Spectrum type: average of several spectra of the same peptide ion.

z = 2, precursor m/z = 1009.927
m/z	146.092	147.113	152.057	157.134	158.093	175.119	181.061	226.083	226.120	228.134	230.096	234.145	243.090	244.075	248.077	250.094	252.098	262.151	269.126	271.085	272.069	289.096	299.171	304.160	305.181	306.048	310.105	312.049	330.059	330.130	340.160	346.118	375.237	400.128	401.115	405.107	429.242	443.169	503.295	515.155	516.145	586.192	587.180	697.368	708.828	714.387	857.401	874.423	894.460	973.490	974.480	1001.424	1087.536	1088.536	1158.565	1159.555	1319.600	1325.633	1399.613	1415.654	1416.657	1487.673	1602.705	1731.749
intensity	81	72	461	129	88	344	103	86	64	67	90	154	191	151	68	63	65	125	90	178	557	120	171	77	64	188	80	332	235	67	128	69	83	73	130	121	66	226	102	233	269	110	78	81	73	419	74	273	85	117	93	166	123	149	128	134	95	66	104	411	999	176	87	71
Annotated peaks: y1 +R at 175.119, y2 +S at 262.151, y3 +I at 375.237, y5 +GA at 503.295, y7 +PN at 714.387, y8 +C(cam) at 874.423, y9 +V at 973.490, y10 +N at 1087.536, y11 +A at 1158.565, y13 +PC(cam) at 1415.654, b2 +QC(cam) at 289.096, y1-NH3 at 158.093, y4-NH3 at 429.242, y7-NH3 at 697.368, y8-NH3 at 857.401, b2-H2O at 271.085, b2-NH3 at 272.069, b3-H2O at 400.128, b3-NH3 at 401.115, b4-H2O at 515.155, b4-NH3 at 516.145, b5-H2O at 586.192, b5-NH3 at 587.180, precursor-NH3++ at 1001.424, internal PNG at 269.126, internal PNGA at 340.160, internal C(cam)AN at 346.118, internal C(cam)ED at 405.107, internal PC(cam)AN at 443.169, y9 isotope at 974.480, y10 isotope at 1088.536, y11 isotope at 1159.555
Proposed peptides:
1. QC(cam)EDAPC(cam)ANVC(cam)PNGAISR: 99%
Mods: carbamidomethylation on C2, carbamidomethylation on C7 and carbamidomethylation on C11 | Chemical formula: C78H127N27O30S3 | Calculated mass: 2017.8404 Da | Matched intensity: 53% | Protein: Electron transport protein HydN (hydN, P0AAK4) | Species: Escherichia coli | Stretches of unproven order: Q1-C2, E3-A5, P6-C7, P12-N13, G14-A15

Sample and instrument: Sample: Escherichia coli. Acquired with HCD fragmentation.